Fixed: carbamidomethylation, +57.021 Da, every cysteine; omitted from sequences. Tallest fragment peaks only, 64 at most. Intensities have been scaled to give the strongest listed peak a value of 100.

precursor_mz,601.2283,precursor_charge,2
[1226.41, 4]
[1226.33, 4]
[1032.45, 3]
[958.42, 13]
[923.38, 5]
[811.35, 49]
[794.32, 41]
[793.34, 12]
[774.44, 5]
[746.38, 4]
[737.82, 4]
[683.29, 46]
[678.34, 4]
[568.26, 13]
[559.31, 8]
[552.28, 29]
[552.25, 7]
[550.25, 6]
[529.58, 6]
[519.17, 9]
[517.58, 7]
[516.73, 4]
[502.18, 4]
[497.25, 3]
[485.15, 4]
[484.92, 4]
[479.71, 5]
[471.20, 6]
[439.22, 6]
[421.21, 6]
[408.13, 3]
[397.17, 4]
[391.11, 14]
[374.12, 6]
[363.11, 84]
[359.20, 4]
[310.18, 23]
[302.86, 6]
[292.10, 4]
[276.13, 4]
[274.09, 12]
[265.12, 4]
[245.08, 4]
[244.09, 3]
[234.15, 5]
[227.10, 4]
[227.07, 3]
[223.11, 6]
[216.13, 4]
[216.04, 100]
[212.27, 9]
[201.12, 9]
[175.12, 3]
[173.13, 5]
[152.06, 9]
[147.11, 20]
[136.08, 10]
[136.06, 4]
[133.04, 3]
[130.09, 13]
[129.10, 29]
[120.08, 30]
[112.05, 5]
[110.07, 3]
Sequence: Y(ph)FQDEEYK
P(correct): 99%
Mass error: +3.7 ppm
Intensity explained: 73%
Backbone bonds with an ion: 7 of 7
Protein match: Synaptic vesicle glycoprotein 2B (SV2B, Q7L1I2)
Position in protein: 417-424
Species: Homo sapiens
Neutral mass: 1200.442 Da
Identified fragments: 120.08 is imm(F); 129.10 is y1-H2O; 130.09 is y1-NH3; 136.08 is imm(Y); 147.11 is y1; 216.04 is a1; 227.07 is DE-H2O internal; 244.09 is QD internal; 245.08 is DE internal; 276.13 is FQ internal; 310.18 is y2; 363.11 is a2; 374.12 is DEE internal; 391.11 is b2; 397.17 is y6-H2O^2+; 421.21 is y3-H2O; 439.22 is y3; 471.20 is y7-NH3^2+; 479.71 is y7^2+; 502.18 is QDEE internal; 519.17 is b3; 550.25 is y4-H2O; 568.26 is y4; 683.29 is y5; 793.34 is y6-H2O; 794.32 is y6-NH3; 811.35 is y6; 958.42 is y7

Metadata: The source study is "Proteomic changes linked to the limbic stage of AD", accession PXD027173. Organism of origin: Homo sapiens. Conditions of this sample: material: brain tissue, entorhinal cortex; clinical group: Alzheimer's disease (Braak stage III-IV); extract: Fe(III)-IMAC phosphopeptide enrichment. The proteins were cleaved with trypsin. Instrument: Q Exactive HF (fragmentation by HCD).